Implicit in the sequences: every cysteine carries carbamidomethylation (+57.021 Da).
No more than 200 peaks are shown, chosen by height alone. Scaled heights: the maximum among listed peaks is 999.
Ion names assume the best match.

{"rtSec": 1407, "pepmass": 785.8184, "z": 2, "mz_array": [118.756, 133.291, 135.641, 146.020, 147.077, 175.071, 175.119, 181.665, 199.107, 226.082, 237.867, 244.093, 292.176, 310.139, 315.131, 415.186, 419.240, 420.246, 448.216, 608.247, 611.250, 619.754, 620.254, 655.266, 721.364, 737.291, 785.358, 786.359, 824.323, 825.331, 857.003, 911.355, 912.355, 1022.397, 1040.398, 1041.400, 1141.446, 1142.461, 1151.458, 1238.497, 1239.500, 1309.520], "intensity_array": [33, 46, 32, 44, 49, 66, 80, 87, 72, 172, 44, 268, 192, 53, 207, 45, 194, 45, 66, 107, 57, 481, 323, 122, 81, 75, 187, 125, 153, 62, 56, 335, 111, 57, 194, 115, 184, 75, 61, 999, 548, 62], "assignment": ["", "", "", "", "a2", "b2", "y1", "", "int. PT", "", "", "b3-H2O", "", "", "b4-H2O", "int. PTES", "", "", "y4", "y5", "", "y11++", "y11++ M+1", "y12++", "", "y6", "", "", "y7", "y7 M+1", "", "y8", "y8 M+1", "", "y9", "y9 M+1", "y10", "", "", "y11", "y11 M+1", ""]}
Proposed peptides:
- SSSAPTESSECSADR, 0.99
Mods: only the fixed ones
Monoisotopic mass: 1569.6213 Da
Cleavages seen: 11 of 14
Species: Mycobacterium tuberculosis
Stretches of unproven order: S12-D14

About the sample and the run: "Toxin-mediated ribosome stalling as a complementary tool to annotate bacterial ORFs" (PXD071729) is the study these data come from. Derived from Mycobacterium tuberculosis H37Rv. The protein sample was treated with trypsin for digestion. Instrument for these spectra: Orbitrap Eclipse.